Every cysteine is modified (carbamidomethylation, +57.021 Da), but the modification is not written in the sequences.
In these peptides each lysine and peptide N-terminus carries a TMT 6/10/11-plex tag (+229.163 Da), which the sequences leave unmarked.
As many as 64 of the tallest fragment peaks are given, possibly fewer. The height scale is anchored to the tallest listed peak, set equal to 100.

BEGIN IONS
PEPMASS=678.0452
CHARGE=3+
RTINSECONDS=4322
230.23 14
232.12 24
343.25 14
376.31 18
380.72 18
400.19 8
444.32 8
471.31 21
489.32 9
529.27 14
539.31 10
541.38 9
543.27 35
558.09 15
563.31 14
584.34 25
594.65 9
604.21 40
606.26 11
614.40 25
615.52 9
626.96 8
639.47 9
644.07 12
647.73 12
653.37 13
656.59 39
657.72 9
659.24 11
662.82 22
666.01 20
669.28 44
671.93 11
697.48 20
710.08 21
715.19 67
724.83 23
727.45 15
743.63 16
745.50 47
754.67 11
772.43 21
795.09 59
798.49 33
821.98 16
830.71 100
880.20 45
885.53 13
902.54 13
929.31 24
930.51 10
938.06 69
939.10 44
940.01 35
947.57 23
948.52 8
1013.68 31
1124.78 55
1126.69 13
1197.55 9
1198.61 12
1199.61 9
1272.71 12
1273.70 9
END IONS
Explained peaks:
| m/z | ion |
|---|---|
| 380.72 | b4^2 |
| 444.32 | y4 |
| 489.32 | b2 |
| 543.27 | y5 |
| 604.21 | b3 |
| 614.40 | y6 |
| 615.52 | y6 M+1 |
| 653.37 | b9^2 |
| 710.08 | b10^2 |
| 715.19 | y13^2 |
| 727.45 | y7 |
| 745.50 | b11^2 |
| 772.43 | y14^2 |
| 795.09 | b12^2 |
| 830.71 | b13^2 |
| 880.20 | b14^2 |
| 947.57 | y9 |
| 948.52 | y9 M+1 |
| 1272.71 | y12 |
| 1273.70 | y12 M+1 |
Possible identities:
  CVDRPVEGYLAVAVVR (0.99)
Mods: only the fixed ones; Calculated mass: 2031.1138 Da; Precursor error: -0.0 ppm; Explained intensity: 41%; Cleavages seen: 10 of 15; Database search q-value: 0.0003; Source protein: Lactotransferrin (LTF, P02788); Location: 446-461; Taxon: Homo sapiens; Peptide ends: one end was not made by the enzyme

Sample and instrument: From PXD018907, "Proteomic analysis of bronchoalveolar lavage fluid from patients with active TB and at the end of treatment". The origin of the sample is Homo sapiens. Recorded for this sample: material: bronchoalveolar lavage fluid supernatant; mixed groups: active TB pretreatment and end of treatment in one TMT set; extract: albumin and IgG depleted, C18 StageTip fractionated peptides; fraction: fraction 5. Digestion of the proteins employed trypsin. Acquired on Orbitrap Fusion Lumos with CID. Fragment tolerance: 0.5 m/z.